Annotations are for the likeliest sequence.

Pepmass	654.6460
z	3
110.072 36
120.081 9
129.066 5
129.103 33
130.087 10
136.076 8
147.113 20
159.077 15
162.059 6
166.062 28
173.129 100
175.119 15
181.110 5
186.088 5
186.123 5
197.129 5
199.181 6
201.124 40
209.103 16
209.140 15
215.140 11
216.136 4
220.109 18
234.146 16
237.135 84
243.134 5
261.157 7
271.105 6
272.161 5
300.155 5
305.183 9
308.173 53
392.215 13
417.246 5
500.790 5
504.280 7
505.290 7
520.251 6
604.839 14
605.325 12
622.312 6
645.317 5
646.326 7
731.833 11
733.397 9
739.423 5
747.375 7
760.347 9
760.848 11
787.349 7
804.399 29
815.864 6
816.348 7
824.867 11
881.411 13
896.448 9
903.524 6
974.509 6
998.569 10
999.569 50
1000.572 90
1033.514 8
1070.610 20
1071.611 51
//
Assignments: 110.07 [imm. H], 129.10 [y1-H2O], 130.09 [y1-NH3], 136.08 [imm. Y], 147.11 [y1], 173.13 [a2], 201.12 [b2], 216.14 [y2-H2O], 234.15 [y2], 272.16 [internal LSA], 300.16 [internal LEG], 305.18 [y3], 392.22 [y4], 731.83 [y12(2+)], 760.35 [y13(2+)], 760.85 [y13(2+)+i], 815.86 [y14-H2O(2+)], 816.35 [y14-NH3(2+)], 824.87 [y14(2+)], 881.41 [y15(2+)], 896.45 [y8]
Candidate: SLLEGQEDH[Carbamidomethyl]YNNLSASK
Confidence in the match: speculative
Other possibilities: SLLEGQE[Carbamidomethyl]DHYNNLSASK, speculative; SLLEGQED[Carbamidomethyl]HYNNLSASK, speculative; SLLE[Carbamidomethyl]GQEDHYNNLSASK, speculative
The site of the modification is ambiguous.

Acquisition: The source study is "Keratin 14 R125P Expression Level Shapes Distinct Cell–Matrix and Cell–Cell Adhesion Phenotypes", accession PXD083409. organism=Homo sapiens. The study asks how the expression level of the dominant keratin 14 R125P mutation, which causes epidermolysis bullosa simplex, reshapes the adhesome and matrisome. Integrin adhesion complexes were isolated from isogenic human keratinocyte lines expressing defined ratios of wild-type and mutant K14 and quantified by label-free spectral-count proteomics. Proteins were subjected to digestion with trypsin. MS used: Q Exactive HF.